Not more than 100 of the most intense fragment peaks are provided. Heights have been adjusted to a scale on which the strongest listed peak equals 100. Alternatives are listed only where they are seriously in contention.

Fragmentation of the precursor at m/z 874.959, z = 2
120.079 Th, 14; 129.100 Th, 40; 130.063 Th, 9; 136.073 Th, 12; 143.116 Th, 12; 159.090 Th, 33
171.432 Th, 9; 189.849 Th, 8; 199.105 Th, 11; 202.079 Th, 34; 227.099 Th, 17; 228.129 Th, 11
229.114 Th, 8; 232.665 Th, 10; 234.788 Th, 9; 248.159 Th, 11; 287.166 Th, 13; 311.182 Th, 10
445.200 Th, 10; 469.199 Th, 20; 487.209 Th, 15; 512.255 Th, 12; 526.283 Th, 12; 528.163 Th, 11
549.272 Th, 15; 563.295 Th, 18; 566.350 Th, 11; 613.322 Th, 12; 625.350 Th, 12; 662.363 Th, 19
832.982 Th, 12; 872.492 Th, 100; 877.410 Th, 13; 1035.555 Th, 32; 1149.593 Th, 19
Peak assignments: y1-H2O (129.100), Y immonium (136.073), b3 (202.079), internal-LN (228.129), internal-DL (229.114), y2 (248.159), b6-H2O (469.199), b6 (487.209), y5 (563.295), internal-PLVSDI (625.350), y6 (662.363), y8 (872.492), b9 (877.410), y9 (1035.555), y10 (1149.593)
What it could be:
#1 SGGLGDLNYPLVSDITK | 0.60
#2 SGGLGDLNYPLISDVTK | 0.40

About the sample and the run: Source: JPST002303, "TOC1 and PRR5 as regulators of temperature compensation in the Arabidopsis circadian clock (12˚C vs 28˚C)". The sample analysed here came from Arabidopsis thaliana. Proteins were cut into peptides with trypsin. Instrument: Orbitrap Exploris 480 (fragmentation by HCD).